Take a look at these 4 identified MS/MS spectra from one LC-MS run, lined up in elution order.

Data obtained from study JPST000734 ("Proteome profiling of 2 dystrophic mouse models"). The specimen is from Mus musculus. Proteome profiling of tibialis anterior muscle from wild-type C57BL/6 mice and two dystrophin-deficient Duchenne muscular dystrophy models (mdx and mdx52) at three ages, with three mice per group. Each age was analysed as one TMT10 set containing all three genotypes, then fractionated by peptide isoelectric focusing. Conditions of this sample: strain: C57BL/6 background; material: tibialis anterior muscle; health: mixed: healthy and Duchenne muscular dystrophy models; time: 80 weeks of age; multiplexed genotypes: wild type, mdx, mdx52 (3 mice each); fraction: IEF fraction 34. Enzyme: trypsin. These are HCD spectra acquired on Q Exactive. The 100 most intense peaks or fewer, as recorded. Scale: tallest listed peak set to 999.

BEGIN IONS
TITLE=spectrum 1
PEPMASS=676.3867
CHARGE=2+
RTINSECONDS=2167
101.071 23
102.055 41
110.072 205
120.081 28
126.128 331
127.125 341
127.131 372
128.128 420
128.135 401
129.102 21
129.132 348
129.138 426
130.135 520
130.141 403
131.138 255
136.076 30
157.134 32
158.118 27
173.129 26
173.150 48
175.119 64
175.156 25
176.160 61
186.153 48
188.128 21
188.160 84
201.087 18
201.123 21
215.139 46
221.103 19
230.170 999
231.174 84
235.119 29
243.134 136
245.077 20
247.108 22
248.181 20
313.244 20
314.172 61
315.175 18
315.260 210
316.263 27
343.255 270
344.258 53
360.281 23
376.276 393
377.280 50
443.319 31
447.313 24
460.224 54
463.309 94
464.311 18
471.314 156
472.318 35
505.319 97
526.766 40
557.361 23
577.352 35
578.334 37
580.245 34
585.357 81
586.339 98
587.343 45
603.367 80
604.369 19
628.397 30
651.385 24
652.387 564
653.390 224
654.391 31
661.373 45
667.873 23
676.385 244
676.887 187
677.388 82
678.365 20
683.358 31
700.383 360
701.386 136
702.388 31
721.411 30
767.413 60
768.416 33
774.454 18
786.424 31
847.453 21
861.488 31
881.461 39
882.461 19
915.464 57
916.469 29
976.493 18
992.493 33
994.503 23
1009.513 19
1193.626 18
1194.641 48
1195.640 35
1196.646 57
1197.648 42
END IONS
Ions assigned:
376.276 y1
505.319 y2
652.387 y3
767.413 y4
881.461 y5
1009.513 y6
343.255 b1
471.314 b2
585.357 b3
700.383 b4
847.453 b5
976.493 b6
992.493 y6-NH3
683.358 b4-NH3
315.260 a1
443.319 a2
557.361 a3
667.873 p-NH3++
676.385 p++
101.071 Imm-Q
102.055 Imm-E
120.081 Imm-F
230.170 tag ion
126.128 reporter ion
127.125 reporter ion
127.131 reporter ion
128.128 reporter ion
128.135 reporter ion
129.132 reporter ion
129.138 reporter ion
130.135 reporter ion
130.141 reporter ion
131.138 reporter ion
231.174 tag ion isotope
316.263 a1 isotope
344.258 b1 isotope
377.280 y1 isotope
472.318 b2 isotope
653.390 y3 isotope
654.391 y3 2nd isotope
676.887 p++ isotope
677.388 p++ 2nd isotope
701.386 b4 isotope
702.388 b4 2nd isotope
768.416 y4 isotope
882.461 y5 isotope
Likeliest peptide: [+229.1629]-IQNN[+0.9840]FEK[+229.1629], 0.99
Bond coverage: 6 of 6 | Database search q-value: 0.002 | Source protein: Glycogen debranching enzyme (Agl, F8VPN4)

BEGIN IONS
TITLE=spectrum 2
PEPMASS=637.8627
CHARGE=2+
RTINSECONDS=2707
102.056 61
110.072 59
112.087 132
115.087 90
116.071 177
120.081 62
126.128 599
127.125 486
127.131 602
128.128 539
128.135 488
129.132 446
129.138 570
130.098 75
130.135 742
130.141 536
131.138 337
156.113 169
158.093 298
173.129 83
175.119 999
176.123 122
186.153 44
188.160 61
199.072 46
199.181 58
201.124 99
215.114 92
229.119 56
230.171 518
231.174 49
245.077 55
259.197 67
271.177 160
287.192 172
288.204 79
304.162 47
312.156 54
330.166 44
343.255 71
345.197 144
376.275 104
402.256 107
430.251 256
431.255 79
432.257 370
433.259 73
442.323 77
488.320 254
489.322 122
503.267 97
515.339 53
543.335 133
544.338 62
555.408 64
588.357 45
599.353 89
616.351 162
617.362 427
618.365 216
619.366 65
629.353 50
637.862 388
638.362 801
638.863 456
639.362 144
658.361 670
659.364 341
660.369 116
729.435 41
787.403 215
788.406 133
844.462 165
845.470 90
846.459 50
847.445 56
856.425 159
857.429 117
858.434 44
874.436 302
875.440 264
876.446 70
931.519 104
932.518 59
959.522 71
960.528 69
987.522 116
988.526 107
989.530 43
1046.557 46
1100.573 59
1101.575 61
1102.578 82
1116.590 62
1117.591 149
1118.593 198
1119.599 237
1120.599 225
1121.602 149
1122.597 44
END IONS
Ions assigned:
175.119 y1
288.204 y2
488.320 y4
617.362 y5
287.192 b1
430.251 b2
543.335 b3
658.361 b4
787.403 b5
874.436 b6
987.522 b7
158.093 y1-NH3
271.177 y2-NH3
599.353 y5-H2O
856.425 b6-H2O
259.197 a1
402.256 a2
515.339 a3
959.522 a7
629.353 p-NH3++
637.862 p++
173.129 int(SL-CO)
201.124 int(SL)
229.119 int(LD)
245.077 int(DE)
312.156 int(ESL-H2O)
330.166 int(ESL)
102.056 Imm-E
112.087 Imm-R-NH3
230.171 tag ion
126.128 reporter ion
127.125 reporter ion
127.131 reporter ion
128.128 reporter ion
128.135 reporter ion
129.132 reporter ion
129.138 reporter ion
130.135 reporter ion
130.141 reporter ion
131.138 reporter ion
176.123 y1 isotope
231.174 tag ion isotope
431.255 b2 isotope
489.322 y4 isotope
544.338 b3 isotope
618.365 y5 isotope
619.366 y5 2nd isotope
659.364 b4 isotope
660.369 b4 2nd isotope
788.406 b5 isotope
857.429 b6-H2O isotope
858.434 b6-H2O 2nd isotope
875.440 b6 isotope
876.446 b6 2nd isotope
960.528 a7 isotope
988.526 b7 isotope
989.530 b7 2nd isotope
Likeliest peptide: [+229.1629]-GE[+14.0157]LDESLLR, 0.90
Bond coverage: 8 of 8 | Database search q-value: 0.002 | Source protein: Myomesin-1 (Myom1, Q62234)

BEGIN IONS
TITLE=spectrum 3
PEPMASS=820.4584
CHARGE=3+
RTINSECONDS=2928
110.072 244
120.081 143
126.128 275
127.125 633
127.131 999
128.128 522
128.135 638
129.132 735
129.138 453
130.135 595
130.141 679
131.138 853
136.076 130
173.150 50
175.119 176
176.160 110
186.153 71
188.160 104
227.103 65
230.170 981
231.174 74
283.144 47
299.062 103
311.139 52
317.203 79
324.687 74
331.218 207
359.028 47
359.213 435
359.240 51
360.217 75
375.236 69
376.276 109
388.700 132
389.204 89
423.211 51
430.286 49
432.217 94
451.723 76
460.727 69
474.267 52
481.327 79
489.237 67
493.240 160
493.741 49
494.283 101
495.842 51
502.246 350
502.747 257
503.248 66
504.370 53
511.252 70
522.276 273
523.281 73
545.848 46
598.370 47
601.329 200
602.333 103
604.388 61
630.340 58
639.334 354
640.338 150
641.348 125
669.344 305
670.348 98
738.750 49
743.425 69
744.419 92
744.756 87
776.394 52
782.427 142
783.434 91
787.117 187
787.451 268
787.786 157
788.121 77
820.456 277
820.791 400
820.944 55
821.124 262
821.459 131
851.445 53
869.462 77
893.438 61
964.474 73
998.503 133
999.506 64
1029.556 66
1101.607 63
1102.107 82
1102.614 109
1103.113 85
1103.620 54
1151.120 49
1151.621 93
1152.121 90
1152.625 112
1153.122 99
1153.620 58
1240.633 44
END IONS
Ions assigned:
376.276 y1
604.388 y2
481.327 y3++
545.848 y4++
359.213 b1
522.276 b2
669.344 b3
782.427 b4
869.462 b5
998.503 b6
1240.633 b8
851.445 b5-H2O
331.218 a1
494.283 a2
820.456 p+++
511.252 int(YFLS)
120.081 Imm-F
136.076 Imm-Y
230.170 tag ion
126.128 reporter ion
127.125 reporter ion
127.131 reporter ion
128.128 reporter ion
128.135 reporter ion
129.132 reporter ion
129.138 reporter ion
130.135 reporter ion
130.141 reporter ion
131.138 reporter ion
231.174 tag ion isotope
360.217 b1 isotope
523.281 b2 isotope
670.348 b3 isotope
783.434 b4 isotope
820.791 p+++ isotope
821.124 p+++ 2nd isotope
821.459 p+++ 3rd isotope
999.506 b6 isotope
Likeliest peptide: [+229.1629]-EYFLSEIEEEK[+229.1629]K[+100.0160]K[+229.1629], 0.90
Bond coverage: 11 of 12 | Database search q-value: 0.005 | Source protein: Kelch-like protein 41 (Klhl41, A2AUC9)

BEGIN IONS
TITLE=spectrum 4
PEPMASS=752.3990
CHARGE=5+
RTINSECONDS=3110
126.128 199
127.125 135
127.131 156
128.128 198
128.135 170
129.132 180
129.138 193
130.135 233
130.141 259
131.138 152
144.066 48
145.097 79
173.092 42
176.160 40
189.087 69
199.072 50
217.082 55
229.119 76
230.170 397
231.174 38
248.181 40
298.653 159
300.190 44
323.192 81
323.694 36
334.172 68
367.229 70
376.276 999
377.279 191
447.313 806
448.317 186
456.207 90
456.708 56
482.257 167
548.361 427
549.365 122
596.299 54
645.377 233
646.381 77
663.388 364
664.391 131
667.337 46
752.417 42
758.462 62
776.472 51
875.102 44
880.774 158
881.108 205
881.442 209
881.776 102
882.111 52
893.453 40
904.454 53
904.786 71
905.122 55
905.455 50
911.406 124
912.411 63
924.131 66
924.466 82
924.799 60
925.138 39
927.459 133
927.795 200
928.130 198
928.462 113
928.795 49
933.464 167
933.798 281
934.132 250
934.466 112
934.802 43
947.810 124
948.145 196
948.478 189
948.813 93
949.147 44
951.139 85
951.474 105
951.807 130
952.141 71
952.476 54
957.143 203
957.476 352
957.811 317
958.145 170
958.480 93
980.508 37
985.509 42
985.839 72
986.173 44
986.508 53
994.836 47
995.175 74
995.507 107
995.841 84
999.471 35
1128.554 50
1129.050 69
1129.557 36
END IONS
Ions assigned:
376.276 y1
447.313 y2
548.361 y3
663.388 y4
776.472 y5
367.229 b1
482.257 b2
596.299 b3
298.653 b3++
667.337 b4
334.172 b4++
911.406 b6
456.207 b6++
1128.554 b15++
880.774 b18+++
904.454 b19+++
933.464 b20+++
957.143 b21+++
994.836 b22+++
645.377 y4-H2O
323.192 y4-H2O++
758.462 y5-H2O
145.097 int(TA-CO)
173.092 int(TA)
189.087 int(DT-CO)
199.072 int(DT-H2O)
217.082 int(DT)
229.119 int(EV)
230.170 tag ion
126.128 reporter ion
127.125 reporter ion
127.131 reporter ion
128.128 reporter ion
128.135 reporter ion
129.132 reporter ion
129.138 reporter ion
130.135 reporter ion
130.141 reporter ion
131.138 reporter ion
231.174 tag ion isotope
323.694 y4-H2O++ isotope
377.279 y1 isotope
448.317 y2 isotope
456.708 b6++ isotope
549.365 y3 isotope
646.381 y4-H2O isotope
664.391 y4 isotope
881.108 b18+++ isotope
881.442 b18+++ 2nd isotope
881.776 b18+++ 3rd isotope
904.786 b19+++ isotope
905.122 b19+++ 2nd isotope
905.455 b19+++ 3rd isotope
912.411 b6 isotope
933.798 b20+++ isotope
934.132 b20+++ 2nd isotope
934.466 b20+++ 3rd isotope
957.476 b21+++ isotope
957.811 b21+++ 2nd isotope
958.145 b21+++ 3rd isotope
995.175 b22+++ isotope
995.507 b22+++ 2nd isotope
995.841 b22+++ 3rd isotope
1129.050 b15++ isotope
1129.557 b15++ 2nd isotope
Likeliest peptide: [+229.1629]-HDNAEDAW[+31.9898]NLK[+229.1629]QEVDRLDASAILDTAK[+229.1629], 0.90
Bond coverage: 15 of 26 | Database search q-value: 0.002 | Source protein: Leucine-rich PPR motif-containing protein, mitochondrial (Lrpprc, Q6PB66)